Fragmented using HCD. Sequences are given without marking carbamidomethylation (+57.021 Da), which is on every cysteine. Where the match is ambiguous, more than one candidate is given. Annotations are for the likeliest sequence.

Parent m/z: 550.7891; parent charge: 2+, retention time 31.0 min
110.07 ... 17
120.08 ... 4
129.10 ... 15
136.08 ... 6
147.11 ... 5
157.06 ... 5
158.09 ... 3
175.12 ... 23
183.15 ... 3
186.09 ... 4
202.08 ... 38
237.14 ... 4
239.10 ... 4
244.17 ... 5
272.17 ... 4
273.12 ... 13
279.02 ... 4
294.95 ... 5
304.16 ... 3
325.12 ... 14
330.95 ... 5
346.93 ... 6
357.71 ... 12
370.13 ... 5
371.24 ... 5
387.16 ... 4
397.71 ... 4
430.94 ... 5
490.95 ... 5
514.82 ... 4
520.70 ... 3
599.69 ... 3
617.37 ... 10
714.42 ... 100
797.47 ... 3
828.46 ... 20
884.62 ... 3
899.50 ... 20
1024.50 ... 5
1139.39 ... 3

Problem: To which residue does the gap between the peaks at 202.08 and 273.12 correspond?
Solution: A gap of 71.04 fits alanine (A), residue mass 71.04.

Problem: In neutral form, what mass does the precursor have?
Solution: Neutral mass: 1099.564 Da; formula: (m/z − 1.00728) × 2.

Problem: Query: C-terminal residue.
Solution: It is arginine (R).

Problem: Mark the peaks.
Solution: 175.12 [y1+ +R], 304.16 [y2+ +E], 617.37 [y5+ +SLL], 714.42 [y6+ +P], 357.71 [y6++], 828.46 [y7+ +N], 899.50 [y8+ +A], 202.08 [b2+ +SN], 273.12 [b3+ +A], 387.16 [b4+ +N], 158.09 [y1-NH3+], 370.13 [b4-NH3+], 186.09 [NA internal]

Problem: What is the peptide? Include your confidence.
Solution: SNANPSLLER
Estimated probability: 0.99

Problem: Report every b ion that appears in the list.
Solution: b2, b3 and b4.

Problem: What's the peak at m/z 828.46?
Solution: Peak m/z 828.46 -> y7+: the last 7 residues (NPSLLER), charge 1+.